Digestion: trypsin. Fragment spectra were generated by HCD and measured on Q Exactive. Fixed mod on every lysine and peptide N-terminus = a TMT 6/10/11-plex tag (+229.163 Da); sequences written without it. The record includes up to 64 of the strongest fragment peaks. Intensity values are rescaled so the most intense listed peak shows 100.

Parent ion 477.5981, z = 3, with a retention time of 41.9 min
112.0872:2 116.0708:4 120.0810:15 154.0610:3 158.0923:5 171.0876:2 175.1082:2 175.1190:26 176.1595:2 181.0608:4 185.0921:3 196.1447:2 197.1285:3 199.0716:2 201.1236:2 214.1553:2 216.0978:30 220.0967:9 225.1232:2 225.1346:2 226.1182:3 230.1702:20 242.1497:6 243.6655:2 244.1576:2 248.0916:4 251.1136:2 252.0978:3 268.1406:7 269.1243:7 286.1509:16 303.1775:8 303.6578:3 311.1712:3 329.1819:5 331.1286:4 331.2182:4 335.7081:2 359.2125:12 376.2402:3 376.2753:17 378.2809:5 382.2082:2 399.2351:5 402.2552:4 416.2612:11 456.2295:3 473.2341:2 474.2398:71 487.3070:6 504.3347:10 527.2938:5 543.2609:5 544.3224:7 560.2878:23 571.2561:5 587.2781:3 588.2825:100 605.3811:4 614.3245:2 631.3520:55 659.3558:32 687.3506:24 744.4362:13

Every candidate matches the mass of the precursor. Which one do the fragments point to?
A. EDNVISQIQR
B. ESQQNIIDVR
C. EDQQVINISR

EDNVISQIQR, candidate A. A count of matched b and y ions gives 10 for A, 2 for B and 3 for C.

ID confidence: almost certain, 99%
Ion assignments:
- 175.12: y1
- 303.18: y2
- 416.26: y3
- 544.32: y4
- 631.35: y5
- 744.44: y6
- 359.21: b1
- 474.24: b2
- 588.28: b3
- 687.35: b4
- 158.09: y1-NH3
- 286.15: y2-NH3
- 399.24: y3-NH3
- 527.29: y4-NH3
- 614.32: y5-NH3
- 456.23: b2-H2O
- 571.26: b3-NH3
- 331.22: a1
- 560.29: a3
- 659.36: a4
- 201.12: internal IS
- 214.16: internal QI-CO
- 216.10: internal SQ
- 242.15: internal QI
- 311.17: internal ISQ-H2O
- 329.18: internal ISQ
- 112.09: immonium R-NH3
- 230.17: tag ion